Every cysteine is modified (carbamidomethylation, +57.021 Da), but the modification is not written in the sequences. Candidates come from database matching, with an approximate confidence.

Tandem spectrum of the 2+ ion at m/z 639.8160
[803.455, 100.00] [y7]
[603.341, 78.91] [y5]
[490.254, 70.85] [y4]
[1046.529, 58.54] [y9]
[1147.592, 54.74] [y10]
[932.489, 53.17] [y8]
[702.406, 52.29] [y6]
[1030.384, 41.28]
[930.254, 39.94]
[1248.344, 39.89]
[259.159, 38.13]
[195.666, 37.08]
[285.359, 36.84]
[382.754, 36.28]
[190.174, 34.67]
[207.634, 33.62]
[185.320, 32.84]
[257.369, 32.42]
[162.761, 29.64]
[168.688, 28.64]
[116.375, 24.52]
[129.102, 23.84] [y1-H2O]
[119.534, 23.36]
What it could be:
1) MTNETVIN[Deamidated]EVK - high
PTMs: deamidation on N8
Elemental formula: C53H91N13O21S
Theoretical neutral mass: 1277.6173 Da
Precursor error: +0.1 ppm
Share of listed intensity explained: 49%
Bonds covered: 7 of 10
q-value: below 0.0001
Protein: 2-isopropylmalate synthase (leuA1, A0A0D8FWY0)
Residues: 113-123
Taxon: Ferrimicrobium acidiphilum
Measured neutral mass: 1277.617 Da
Residues the ladder does not order: N8-K11

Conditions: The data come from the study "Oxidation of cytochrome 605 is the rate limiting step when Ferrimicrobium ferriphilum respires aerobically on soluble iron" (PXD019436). Sample source (organism): Ferrimicrobium acidiphilum DSM 19497. Sample conditions: strain: DSM 19497; material: cells. Proteolysis was carried out with trypsin. Instrument: Orbitrap Fusion (fragmentation by HCD).